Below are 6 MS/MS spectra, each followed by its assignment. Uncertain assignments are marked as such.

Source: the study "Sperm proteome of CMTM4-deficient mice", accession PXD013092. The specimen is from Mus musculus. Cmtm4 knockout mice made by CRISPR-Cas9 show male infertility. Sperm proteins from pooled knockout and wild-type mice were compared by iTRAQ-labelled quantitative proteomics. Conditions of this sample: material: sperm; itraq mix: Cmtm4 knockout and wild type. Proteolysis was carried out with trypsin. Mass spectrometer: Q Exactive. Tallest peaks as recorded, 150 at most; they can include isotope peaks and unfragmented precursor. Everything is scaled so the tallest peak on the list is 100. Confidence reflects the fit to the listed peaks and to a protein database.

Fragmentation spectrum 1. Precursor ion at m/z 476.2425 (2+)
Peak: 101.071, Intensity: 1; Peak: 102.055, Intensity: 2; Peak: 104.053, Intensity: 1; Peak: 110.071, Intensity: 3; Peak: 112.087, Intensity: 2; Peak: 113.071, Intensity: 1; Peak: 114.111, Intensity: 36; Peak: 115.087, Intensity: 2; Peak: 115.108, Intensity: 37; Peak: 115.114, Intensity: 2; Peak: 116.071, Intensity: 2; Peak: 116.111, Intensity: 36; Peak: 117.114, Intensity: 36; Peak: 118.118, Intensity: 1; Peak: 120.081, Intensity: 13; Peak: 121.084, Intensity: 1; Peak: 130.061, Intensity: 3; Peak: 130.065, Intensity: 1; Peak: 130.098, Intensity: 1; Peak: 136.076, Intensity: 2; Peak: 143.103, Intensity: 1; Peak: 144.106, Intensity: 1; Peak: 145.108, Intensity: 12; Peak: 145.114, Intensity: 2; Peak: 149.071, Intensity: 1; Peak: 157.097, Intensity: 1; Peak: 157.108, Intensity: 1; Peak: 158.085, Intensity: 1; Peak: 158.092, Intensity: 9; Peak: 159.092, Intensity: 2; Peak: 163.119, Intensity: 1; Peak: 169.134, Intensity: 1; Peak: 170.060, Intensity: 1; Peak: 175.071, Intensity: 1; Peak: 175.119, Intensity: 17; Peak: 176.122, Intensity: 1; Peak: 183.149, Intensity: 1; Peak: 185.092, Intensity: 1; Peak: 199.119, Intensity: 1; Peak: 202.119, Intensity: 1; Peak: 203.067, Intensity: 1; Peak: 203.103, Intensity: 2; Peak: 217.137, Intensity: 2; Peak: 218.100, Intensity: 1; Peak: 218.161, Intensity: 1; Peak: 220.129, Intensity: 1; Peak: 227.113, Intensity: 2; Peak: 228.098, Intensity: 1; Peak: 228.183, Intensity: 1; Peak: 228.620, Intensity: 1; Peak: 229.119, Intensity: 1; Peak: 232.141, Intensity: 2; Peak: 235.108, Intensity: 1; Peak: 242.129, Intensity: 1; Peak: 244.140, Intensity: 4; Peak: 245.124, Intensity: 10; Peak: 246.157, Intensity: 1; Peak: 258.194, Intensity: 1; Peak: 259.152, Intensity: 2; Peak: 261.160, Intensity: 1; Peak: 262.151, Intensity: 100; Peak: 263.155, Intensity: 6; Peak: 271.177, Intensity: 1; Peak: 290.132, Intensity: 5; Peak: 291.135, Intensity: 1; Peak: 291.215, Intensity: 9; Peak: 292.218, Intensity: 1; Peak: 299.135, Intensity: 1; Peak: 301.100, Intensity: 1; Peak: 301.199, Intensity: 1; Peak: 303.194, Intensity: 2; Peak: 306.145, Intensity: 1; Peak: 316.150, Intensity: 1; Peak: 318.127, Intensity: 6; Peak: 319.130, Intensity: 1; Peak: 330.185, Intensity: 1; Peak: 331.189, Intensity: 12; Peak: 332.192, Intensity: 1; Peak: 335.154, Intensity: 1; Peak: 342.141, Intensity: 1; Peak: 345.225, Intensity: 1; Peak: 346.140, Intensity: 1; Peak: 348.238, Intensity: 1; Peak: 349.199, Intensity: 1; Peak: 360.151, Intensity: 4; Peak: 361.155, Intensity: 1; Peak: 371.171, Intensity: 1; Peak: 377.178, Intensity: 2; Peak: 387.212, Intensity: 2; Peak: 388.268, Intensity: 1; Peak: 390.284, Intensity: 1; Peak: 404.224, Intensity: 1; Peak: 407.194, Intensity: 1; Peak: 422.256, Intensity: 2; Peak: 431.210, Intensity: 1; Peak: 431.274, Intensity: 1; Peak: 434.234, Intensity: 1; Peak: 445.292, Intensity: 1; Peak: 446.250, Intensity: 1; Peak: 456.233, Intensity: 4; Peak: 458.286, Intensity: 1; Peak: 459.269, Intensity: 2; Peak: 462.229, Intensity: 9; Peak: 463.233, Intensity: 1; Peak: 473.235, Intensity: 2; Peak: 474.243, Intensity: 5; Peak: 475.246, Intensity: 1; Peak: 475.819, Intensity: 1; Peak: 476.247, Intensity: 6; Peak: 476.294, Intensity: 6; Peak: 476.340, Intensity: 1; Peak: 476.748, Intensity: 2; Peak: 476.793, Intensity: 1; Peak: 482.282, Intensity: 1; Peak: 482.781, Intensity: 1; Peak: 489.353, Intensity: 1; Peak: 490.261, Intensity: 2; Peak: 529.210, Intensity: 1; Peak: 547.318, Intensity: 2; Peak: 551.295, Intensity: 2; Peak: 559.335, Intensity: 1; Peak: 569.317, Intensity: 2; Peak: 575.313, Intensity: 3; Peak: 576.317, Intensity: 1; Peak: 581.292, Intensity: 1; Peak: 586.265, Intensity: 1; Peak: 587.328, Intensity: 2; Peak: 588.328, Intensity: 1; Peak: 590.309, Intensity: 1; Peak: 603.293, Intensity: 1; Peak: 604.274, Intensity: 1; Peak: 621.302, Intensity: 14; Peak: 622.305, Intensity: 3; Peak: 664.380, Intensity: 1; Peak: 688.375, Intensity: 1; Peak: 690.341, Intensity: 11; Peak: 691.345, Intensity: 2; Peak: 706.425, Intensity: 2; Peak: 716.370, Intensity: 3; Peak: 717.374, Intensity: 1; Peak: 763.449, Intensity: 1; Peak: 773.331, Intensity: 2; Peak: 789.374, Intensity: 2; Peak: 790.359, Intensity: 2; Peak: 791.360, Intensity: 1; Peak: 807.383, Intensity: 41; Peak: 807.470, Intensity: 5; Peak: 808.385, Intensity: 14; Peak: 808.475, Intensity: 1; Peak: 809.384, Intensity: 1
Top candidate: unidentified

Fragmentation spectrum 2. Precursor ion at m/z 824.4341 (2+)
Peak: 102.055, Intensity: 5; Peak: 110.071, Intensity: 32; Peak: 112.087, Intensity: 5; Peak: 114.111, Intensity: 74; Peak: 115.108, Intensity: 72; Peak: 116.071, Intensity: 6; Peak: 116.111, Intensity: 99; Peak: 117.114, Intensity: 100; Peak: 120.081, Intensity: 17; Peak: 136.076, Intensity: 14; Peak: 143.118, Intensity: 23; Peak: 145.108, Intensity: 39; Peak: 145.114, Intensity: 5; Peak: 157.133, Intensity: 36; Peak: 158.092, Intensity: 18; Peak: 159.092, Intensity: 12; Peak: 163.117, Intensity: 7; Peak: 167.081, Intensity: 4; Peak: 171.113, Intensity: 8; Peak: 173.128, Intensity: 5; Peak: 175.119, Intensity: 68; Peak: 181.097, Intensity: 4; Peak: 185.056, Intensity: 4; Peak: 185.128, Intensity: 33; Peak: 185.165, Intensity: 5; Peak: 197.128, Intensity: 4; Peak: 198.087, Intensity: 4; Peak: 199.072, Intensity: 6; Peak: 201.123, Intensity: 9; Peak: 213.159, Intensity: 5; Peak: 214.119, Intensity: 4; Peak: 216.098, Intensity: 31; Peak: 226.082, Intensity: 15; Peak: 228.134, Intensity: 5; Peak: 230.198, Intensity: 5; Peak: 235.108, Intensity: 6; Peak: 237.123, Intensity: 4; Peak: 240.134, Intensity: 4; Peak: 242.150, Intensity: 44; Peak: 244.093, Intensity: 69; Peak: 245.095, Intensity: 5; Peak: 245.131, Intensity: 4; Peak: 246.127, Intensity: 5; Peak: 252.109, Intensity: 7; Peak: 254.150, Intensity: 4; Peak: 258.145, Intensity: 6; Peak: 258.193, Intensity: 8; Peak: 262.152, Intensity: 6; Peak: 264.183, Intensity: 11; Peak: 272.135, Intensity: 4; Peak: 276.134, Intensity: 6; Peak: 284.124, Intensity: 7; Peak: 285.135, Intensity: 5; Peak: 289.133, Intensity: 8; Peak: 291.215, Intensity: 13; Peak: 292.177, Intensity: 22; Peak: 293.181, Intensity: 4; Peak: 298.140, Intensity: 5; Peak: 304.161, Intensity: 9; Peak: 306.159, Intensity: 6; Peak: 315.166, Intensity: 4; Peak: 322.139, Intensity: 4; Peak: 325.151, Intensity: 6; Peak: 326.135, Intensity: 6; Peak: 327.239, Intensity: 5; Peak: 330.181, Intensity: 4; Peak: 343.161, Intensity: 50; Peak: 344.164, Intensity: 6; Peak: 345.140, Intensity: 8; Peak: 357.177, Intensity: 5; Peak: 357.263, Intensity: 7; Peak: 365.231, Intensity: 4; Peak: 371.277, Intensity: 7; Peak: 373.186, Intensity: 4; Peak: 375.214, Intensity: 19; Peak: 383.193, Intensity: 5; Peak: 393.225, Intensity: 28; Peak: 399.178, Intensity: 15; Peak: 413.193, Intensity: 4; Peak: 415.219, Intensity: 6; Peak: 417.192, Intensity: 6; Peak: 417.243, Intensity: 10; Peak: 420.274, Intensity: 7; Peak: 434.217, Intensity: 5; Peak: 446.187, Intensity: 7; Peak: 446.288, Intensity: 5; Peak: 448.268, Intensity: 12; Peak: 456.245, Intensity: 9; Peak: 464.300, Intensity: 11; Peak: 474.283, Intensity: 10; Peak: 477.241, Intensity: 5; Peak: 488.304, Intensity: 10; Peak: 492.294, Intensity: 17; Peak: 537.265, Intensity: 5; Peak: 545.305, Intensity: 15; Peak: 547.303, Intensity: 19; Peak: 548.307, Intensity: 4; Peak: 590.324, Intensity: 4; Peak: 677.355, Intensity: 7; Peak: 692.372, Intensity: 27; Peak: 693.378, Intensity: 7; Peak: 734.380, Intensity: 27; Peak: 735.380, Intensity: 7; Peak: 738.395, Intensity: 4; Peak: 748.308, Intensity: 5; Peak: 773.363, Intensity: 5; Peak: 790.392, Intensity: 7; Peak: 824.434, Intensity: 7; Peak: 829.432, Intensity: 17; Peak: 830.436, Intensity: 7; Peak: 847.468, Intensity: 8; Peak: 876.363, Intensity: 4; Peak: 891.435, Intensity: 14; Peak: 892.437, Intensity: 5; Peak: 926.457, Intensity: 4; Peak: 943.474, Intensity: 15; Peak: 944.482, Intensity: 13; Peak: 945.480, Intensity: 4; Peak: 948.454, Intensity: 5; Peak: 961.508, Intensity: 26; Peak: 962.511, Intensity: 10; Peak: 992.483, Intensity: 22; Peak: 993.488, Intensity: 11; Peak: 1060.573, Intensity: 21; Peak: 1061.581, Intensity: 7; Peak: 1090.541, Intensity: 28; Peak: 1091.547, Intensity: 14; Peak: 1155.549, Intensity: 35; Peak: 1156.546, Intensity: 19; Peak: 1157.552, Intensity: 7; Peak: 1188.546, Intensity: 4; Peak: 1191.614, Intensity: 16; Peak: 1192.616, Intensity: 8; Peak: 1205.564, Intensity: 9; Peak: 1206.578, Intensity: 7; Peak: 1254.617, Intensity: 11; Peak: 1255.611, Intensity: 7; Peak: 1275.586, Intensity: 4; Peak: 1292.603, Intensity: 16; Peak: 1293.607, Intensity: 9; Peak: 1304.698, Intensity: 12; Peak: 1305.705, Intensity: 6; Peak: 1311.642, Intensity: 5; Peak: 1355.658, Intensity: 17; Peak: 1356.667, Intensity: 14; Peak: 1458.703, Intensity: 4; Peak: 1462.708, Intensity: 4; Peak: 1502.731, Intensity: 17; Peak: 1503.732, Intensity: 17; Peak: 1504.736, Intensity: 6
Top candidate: none found

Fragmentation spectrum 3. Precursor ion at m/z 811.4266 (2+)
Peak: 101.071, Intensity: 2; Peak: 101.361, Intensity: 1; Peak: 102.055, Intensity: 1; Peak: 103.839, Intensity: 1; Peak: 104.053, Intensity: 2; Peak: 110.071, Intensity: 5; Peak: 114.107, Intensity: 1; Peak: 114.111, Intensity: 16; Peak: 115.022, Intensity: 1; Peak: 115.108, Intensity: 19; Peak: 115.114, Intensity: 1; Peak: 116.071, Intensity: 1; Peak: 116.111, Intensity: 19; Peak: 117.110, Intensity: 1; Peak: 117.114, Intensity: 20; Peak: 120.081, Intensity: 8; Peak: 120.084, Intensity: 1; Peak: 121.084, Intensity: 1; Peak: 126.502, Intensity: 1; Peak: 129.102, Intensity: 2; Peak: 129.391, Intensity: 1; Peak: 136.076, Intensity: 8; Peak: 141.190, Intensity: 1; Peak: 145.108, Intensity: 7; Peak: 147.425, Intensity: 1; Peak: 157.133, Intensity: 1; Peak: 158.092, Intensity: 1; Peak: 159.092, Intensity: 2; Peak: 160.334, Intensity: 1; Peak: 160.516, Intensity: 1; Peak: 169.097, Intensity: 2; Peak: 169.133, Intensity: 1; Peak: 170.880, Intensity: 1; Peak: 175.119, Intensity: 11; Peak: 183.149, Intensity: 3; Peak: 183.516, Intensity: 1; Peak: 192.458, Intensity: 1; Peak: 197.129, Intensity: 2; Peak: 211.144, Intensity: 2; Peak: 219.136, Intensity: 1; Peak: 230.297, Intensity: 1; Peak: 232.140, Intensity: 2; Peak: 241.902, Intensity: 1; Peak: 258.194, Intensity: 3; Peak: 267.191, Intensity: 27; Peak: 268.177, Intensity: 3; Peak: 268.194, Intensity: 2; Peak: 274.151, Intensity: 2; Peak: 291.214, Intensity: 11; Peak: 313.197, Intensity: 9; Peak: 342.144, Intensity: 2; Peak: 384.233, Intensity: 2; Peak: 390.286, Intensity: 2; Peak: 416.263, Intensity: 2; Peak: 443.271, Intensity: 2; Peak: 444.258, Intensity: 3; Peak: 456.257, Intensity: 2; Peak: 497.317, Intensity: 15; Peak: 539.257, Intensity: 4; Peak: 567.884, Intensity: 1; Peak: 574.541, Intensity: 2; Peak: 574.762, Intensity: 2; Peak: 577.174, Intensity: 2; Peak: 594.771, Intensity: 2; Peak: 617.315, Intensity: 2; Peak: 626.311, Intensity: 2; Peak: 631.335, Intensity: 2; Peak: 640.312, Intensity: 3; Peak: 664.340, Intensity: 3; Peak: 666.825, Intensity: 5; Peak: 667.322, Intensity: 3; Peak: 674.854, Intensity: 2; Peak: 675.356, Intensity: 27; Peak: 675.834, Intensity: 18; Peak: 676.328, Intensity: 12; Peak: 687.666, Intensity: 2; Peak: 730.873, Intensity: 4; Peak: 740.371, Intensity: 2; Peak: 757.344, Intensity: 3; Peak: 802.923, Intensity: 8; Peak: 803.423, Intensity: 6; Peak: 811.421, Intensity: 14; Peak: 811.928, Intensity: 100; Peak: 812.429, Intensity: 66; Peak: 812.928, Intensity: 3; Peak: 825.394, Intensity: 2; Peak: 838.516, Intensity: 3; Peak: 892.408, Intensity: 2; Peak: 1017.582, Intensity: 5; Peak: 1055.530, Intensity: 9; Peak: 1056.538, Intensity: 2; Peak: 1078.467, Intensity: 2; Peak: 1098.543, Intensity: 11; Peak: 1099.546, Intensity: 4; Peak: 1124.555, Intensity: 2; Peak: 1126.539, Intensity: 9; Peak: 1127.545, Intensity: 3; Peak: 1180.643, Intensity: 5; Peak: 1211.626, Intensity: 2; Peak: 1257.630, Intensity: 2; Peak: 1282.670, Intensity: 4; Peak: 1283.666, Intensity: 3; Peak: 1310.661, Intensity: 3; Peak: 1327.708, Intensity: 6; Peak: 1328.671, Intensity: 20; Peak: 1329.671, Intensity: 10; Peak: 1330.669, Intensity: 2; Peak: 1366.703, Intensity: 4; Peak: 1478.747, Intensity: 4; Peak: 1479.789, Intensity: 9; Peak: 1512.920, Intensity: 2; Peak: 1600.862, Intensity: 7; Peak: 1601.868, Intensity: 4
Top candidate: not identified

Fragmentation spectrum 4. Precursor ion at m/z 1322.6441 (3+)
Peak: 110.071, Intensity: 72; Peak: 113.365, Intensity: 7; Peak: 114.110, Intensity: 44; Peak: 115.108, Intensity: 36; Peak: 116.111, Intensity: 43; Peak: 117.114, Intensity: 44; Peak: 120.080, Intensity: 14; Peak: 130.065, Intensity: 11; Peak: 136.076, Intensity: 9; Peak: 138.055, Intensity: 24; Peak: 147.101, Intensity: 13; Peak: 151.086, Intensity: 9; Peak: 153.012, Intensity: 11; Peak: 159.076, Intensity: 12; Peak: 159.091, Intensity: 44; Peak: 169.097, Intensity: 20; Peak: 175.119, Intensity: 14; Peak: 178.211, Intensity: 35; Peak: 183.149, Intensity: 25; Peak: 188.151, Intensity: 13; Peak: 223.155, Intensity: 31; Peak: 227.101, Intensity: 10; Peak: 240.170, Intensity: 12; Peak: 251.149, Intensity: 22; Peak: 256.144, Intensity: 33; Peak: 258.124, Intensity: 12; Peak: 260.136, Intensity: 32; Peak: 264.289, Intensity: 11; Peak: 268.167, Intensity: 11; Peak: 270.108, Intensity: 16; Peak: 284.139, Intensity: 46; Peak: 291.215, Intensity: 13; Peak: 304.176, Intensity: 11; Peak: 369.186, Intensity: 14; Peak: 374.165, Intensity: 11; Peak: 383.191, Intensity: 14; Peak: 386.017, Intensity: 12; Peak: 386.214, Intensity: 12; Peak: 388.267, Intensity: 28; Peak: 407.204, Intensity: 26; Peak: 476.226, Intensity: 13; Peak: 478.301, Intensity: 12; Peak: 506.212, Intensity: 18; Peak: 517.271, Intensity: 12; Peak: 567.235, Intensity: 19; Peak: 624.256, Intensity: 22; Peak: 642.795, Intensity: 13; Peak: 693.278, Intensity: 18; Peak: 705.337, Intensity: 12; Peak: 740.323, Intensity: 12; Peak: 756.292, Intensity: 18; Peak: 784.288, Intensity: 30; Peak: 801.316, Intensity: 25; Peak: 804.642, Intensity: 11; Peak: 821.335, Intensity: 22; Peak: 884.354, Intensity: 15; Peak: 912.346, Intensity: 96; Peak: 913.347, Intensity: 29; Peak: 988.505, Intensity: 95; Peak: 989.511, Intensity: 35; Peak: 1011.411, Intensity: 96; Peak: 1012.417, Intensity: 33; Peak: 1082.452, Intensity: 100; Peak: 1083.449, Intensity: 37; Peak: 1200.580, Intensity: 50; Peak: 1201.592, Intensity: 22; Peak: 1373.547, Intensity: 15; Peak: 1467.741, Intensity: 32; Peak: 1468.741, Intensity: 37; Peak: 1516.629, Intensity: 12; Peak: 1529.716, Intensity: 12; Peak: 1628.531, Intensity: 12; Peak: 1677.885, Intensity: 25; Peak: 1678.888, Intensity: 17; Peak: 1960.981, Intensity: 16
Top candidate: none found

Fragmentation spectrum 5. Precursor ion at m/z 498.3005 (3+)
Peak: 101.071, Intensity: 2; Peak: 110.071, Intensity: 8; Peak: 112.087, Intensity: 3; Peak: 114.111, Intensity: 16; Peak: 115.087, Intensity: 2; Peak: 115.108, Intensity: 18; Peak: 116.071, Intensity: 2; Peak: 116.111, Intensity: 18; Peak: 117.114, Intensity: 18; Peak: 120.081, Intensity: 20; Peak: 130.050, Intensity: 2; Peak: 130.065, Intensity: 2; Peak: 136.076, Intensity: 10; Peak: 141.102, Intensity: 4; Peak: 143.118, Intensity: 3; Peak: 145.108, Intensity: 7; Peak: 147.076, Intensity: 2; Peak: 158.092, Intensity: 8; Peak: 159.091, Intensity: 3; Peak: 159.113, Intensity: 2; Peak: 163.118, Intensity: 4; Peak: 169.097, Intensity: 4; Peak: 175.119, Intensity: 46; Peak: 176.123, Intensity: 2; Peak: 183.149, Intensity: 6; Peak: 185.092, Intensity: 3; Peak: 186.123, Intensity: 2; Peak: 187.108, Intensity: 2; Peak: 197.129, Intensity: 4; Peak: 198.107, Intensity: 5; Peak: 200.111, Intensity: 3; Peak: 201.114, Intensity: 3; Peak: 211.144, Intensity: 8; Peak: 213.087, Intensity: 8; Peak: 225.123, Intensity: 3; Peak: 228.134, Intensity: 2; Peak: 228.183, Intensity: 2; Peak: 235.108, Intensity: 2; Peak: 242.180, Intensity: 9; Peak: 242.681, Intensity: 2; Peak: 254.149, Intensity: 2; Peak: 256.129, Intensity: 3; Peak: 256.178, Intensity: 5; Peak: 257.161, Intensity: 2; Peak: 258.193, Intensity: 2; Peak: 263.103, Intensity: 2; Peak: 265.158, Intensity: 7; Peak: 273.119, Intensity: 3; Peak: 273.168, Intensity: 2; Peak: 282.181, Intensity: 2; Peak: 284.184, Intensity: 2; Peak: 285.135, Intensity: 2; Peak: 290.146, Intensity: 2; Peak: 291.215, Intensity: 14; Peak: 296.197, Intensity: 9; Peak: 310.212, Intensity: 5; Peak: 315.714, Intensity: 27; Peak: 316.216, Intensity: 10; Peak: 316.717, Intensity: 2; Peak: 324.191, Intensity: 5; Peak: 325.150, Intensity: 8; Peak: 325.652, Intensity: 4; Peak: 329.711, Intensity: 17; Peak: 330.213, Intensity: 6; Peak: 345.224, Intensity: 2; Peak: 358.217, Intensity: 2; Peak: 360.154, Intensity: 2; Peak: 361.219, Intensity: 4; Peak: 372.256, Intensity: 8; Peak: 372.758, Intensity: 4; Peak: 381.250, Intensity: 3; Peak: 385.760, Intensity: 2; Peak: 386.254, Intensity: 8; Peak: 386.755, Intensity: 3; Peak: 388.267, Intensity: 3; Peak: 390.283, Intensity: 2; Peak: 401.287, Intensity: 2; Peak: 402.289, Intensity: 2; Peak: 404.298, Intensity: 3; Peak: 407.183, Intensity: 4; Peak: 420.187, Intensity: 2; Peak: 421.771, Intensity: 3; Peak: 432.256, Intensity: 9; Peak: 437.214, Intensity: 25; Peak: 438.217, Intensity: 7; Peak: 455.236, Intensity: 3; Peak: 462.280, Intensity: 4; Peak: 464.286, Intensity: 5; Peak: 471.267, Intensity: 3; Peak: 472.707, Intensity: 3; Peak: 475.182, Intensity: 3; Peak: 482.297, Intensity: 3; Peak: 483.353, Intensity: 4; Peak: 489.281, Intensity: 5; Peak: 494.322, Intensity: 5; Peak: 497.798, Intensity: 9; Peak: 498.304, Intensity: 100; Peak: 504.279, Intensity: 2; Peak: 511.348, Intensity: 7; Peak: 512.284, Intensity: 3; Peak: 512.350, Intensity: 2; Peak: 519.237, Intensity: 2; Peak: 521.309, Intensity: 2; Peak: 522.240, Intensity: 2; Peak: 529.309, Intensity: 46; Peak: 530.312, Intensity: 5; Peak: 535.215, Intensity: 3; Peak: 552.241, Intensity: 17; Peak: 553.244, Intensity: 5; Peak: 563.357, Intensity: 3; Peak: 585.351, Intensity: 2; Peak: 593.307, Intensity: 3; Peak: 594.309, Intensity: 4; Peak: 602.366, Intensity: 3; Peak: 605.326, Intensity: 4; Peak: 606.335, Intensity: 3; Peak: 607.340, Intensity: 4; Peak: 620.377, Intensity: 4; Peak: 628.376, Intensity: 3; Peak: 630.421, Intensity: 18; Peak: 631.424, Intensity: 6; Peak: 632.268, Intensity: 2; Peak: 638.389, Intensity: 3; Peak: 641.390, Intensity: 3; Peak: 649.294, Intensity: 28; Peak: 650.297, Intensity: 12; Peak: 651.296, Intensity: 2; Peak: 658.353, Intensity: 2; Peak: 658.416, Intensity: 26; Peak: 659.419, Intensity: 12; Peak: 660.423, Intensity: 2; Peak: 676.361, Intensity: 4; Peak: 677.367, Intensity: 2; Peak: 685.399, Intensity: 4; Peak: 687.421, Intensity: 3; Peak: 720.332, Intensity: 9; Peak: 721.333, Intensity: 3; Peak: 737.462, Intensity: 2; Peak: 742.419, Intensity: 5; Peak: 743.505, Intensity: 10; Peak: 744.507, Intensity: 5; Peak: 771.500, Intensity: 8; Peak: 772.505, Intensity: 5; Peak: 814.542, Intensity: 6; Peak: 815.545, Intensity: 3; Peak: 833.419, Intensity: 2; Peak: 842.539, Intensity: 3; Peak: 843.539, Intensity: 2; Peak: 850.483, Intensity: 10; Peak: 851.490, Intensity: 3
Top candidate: no reliable match

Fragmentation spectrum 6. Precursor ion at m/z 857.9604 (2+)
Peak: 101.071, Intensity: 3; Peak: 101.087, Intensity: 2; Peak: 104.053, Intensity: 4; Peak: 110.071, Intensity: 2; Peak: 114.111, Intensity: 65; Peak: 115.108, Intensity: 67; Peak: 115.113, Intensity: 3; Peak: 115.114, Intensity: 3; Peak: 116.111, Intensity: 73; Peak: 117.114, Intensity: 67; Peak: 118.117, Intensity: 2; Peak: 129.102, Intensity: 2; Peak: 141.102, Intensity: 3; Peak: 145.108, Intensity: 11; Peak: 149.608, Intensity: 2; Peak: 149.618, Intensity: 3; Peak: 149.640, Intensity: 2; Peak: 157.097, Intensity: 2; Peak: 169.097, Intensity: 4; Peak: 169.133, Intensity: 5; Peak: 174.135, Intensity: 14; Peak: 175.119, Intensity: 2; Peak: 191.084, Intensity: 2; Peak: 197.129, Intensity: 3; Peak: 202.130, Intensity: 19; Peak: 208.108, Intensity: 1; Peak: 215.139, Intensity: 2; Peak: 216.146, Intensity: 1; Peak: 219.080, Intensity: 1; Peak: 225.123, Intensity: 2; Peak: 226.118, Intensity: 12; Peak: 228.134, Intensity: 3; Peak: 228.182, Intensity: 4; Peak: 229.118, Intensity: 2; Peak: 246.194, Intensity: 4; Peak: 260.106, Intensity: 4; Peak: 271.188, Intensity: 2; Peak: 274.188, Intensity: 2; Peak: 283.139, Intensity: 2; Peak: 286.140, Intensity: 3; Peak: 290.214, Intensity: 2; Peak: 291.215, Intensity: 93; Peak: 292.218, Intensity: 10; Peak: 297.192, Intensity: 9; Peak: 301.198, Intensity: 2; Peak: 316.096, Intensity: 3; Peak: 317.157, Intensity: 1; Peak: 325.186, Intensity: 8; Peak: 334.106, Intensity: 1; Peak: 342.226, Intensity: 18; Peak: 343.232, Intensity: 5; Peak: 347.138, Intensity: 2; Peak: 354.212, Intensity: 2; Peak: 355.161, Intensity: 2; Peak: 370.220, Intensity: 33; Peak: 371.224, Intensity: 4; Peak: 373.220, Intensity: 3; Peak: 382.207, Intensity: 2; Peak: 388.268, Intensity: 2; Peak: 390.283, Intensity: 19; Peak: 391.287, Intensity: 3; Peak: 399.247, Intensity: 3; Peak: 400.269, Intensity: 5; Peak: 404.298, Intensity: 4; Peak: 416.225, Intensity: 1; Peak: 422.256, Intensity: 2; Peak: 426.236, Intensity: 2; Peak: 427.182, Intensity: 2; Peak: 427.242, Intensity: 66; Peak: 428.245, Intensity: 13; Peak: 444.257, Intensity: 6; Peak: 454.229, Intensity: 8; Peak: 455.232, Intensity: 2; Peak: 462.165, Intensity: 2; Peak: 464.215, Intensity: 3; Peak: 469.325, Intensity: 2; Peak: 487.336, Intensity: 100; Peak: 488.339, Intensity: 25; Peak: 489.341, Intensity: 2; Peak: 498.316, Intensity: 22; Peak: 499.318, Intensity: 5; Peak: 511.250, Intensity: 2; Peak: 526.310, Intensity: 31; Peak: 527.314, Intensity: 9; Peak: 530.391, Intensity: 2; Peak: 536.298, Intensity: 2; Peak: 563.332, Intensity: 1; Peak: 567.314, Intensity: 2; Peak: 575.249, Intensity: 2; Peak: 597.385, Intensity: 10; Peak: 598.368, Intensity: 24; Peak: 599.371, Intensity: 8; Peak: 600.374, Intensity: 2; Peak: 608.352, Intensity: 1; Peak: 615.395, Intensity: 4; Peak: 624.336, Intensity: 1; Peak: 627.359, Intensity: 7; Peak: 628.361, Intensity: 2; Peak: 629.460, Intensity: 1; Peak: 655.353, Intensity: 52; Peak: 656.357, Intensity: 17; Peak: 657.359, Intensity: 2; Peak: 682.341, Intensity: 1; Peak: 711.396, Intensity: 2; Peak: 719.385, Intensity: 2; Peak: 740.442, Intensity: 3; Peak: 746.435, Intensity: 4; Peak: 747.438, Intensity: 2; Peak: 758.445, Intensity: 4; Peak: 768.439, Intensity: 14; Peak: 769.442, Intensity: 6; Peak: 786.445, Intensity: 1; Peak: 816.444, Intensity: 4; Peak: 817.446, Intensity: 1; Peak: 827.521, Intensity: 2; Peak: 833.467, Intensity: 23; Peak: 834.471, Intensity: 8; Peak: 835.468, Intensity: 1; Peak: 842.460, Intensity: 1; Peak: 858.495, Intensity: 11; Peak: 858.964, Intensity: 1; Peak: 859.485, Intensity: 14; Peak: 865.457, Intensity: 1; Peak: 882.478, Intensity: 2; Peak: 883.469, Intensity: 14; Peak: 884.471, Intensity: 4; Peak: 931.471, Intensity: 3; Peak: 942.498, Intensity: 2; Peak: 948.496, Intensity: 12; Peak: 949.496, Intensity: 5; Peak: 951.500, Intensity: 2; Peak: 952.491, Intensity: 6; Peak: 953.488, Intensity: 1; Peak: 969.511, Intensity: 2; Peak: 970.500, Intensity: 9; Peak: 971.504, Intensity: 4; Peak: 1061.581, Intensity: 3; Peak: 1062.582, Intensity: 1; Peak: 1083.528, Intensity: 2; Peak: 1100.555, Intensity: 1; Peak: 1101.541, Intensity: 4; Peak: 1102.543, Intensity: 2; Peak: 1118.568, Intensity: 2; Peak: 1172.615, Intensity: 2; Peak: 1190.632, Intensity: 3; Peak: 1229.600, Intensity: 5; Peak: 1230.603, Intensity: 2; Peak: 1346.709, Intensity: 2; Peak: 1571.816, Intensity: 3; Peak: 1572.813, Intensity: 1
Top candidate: none found